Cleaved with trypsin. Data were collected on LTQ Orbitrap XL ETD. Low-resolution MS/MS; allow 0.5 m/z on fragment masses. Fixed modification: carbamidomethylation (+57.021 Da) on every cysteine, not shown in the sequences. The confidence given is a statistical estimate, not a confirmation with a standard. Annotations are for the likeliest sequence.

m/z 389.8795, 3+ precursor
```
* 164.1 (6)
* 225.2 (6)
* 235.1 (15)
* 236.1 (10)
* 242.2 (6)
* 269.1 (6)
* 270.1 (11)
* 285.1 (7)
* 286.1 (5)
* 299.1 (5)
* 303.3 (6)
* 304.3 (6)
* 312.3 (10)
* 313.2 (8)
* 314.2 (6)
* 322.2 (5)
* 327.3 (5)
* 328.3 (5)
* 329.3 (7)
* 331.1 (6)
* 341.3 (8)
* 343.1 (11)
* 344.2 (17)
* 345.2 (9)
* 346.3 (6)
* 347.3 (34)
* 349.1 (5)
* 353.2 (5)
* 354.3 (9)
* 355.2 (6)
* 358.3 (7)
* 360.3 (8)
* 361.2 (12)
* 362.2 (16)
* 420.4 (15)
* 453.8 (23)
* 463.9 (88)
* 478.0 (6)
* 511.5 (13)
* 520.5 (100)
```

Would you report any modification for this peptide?
No, none to report.

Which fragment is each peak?
y8^2+ (420.4), y9^2+ (463.9), y10^2+ (520.5), y10^3+ (347.3), b3 (242.2), b4 (329.3), b8^2+ (361.2)

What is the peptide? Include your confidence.
GALSAAHLNSAR
Confidence: 0.95

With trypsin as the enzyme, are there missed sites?
It has none.